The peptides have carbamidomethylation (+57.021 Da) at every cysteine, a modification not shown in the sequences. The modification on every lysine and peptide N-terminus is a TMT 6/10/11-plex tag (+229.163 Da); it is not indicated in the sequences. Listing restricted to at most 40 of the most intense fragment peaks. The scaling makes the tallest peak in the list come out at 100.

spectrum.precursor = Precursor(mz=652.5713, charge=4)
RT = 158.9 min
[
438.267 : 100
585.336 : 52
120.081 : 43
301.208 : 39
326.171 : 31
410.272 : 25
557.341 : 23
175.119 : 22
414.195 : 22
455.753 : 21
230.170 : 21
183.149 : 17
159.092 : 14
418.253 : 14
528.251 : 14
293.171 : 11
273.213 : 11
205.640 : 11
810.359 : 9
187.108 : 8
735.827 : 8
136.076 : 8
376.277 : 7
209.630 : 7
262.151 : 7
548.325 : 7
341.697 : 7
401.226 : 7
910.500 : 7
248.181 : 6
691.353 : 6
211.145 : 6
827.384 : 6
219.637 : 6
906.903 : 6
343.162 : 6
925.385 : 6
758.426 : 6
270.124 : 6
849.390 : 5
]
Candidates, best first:
1. AHFPLDVQWNDLDYMDSRR: very high, 99%
Molecular formula: C113[13C]4H172N31[15N]O34S
Precursor error: +0.8 ppm
Intensity explained: 90%
Bond coverage: 11 of 18
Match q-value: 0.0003
Order not shown by the fragments: V7-Q8, W9-D11, L12-D13, Y14-D16, S17-R18
Explained peaks: immonium F 120.081, immonium Y 136.076, immonium W 159.092, y1 175.119, internal PL-CO 183.149, y3 2+ 209.630, internal PL 211.145, b2 2+ 219.637, tag ion 230.170, a1 273.213, b3 2+ 293.171, b1 301.208, internal PLD 326.171, b4 2+ 341.697, internal DVQ 343.162, y3-NH3 401.226, a2 410.272, y6 2+ 414.195, y3 418.253, b2 438.267, b6 2+ 455.753, y8 2+ 528.251, a3 557.341, b3 585.336, y11 2+ 735.827, y6-NH3 810.359, y6 827.384, y13 2+ 849.390, y14 2+ 906.903, b6 910.500, y7-NH3 925.385

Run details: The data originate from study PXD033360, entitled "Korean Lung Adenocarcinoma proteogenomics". Sampled organism(s): Homo sapiens. Sample details: material: lung tissue; clinical group: never-smoker lung adenocarcinoma without EGFR or ALK alteration; extract: tryptic peptides, high-pH reversed-phase fraction, global proteome; fraction: 18. The enzyme used for digestion was trypsin. Mass spectrometer: Q Exactive. Fragmentation method: HCD.